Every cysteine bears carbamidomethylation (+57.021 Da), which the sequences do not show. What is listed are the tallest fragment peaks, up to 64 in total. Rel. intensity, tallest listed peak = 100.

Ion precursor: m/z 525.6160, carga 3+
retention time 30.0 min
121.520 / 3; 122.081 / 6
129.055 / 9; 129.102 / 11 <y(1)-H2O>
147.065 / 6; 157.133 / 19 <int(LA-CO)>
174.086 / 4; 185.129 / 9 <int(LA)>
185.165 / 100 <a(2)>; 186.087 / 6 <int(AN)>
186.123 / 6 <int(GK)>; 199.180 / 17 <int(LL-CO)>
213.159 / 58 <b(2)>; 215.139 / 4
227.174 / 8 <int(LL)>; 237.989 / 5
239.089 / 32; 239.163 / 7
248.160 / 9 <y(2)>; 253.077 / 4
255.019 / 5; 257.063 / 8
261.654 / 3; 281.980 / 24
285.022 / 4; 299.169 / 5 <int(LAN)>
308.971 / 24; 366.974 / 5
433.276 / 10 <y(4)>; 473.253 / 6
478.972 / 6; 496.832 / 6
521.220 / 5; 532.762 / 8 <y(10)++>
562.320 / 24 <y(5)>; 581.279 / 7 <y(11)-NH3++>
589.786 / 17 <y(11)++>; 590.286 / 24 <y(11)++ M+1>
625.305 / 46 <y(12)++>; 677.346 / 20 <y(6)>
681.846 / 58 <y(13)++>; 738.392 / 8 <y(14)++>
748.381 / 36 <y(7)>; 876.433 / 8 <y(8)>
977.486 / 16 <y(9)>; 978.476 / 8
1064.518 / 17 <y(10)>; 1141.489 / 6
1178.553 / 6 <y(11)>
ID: VLLANSTQADEGKTK
Estimated probability: 99%
Not ruled out: none
Chemical formula: C66H115N19O25
Calculated mass: 1573.8312 Da
Bond coverage: 12 of 14
Precursor neutral mass: 1573.826 Da

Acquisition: This sample is of Homo sapiens origin. Proteolysis: trypsin. Fragment ions were generated by HCD.